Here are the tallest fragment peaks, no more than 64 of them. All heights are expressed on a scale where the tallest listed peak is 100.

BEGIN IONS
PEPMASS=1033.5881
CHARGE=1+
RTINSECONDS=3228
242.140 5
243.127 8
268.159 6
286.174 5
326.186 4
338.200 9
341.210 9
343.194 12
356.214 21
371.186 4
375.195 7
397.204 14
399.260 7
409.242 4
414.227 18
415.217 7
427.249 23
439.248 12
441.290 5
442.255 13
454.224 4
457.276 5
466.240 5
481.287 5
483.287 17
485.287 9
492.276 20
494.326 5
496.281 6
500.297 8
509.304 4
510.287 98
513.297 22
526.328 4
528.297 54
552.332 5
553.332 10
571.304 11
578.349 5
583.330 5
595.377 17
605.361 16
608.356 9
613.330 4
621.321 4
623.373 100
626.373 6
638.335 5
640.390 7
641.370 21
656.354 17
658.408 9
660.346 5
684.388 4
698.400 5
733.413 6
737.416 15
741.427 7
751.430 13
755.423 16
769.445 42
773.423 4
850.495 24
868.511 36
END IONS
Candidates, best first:
* EIIATIQVF (very strong, 99%)
Modified residues: none | Molecular formula: C49H80N10O14 | Precursor error: -4.6 ppm | Matched intensity: 61% | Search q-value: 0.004 | Protein match: Fanconi anemia group C protein (FANCC, Q00597) | Location: 310-318 | Organism: Homo sapiens | Neutral mass: 1032.581 Da
Fragment assignments: b2 at 243.127, b3 at 356.214, b4 at 427.249, b5 at 528.297, b6 at 641.370, b7 at 769.445, b8 at 868.511, y3-H2O at 375.195, y6-H2O at 660.346, y7-H2O at 773.423, b4-H2O at 409.242, b5-H2O at 510.287, b6-H2O at 623.373, b7-H2O at 751.430, b8-H2O at 850.495, a4 at 399.260, a5 at 500.297, internal IAT-H2O at 268.159, internal IAT at 286.174, internal IQV at 341.210, internal TIQ at 343.194, internal ATIQ at 414.227, internal TIQV at 442.255

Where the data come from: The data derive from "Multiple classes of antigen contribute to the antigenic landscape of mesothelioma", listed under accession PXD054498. Origin (species): Homo sapiens. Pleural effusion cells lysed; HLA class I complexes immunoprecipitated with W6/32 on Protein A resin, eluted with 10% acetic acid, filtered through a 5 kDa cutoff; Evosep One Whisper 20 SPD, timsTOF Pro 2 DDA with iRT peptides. Sample details: material: pleural effusion cells; clinical group: epithelioid malignant pleural mesothelioma; extract: HLA class I peptides (W6/32 immunoprecipitation). The peptides were analyzed without enzymatic digestion. Instrument of acquisition: Bruker Daltonics timsTOF series.